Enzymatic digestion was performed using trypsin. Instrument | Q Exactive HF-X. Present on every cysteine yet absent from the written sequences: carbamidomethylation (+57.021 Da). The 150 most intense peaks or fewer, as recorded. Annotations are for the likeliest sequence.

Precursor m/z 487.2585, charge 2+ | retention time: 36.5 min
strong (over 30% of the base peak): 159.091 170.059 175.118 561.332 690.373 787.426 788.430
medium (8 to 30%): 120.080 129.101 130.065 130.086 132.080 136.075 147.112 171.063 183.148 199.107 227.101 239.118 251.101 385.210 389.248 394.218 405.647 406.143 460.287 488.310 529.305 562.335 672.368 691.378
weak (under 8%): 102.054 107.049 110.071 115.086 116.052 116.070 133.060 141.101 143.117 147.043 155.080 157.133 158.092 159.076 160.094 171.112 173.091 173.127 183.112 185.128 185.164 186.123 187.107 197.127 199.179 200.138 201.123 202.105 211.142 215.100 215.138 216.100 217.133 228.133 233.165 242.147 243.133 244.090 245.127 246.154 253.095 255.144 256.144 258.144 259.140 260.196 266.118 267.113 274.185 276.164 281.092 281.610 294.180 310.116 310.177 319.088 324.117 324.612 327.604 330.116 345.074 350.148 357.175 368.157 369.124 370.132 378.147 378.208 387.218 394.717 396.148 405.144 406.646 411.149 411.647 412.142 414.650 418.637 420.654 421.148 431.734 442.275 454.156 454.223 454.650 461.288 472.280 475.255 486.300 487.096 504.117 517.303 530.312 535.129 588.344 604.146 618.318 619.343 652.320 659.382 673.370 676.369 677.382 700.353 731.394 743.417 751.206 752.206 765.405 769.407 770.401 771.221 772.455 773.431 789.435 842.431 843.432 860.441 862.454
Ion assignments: y7 at 787.426 | imm W at 159.091 | y5 at 561.332 | y6 at 690.373 | y7 iso1 at 788.430 | y1 at 175.118 | y7++ at 394.218 | y5 iso1 at 562.335 | y4 at 460.287 | y6-H2O at 672.368 | y7-H2O++ at 385.210 | y3 at 389.248 | y6 iso1 at 691.378 | y7++ iso1 at 394.717 | y7 iso2 at 789.435 | y2 at 276.164 | y1-NH3 at 158.092 | y2-NH3 at 259.140 | y4-H2O at 442.275 | y7-NH3 at 770.401 | imm W iso1 at 160.094 | y6-H2O iso1 at 673.370 | imm E at 102.054 | a2 at 256.144 | y4 iso1 at 461.288
Putative peptide: WPETALTR [near certain]
Modifications: none
Molecular formula: C44H68N12O13
Precursor mass error: -0.4 ppm
Explained intensity: 40%
Bonds covered: 7 of 7
Neutral mass: 972.502 Da
Order taken from the database: none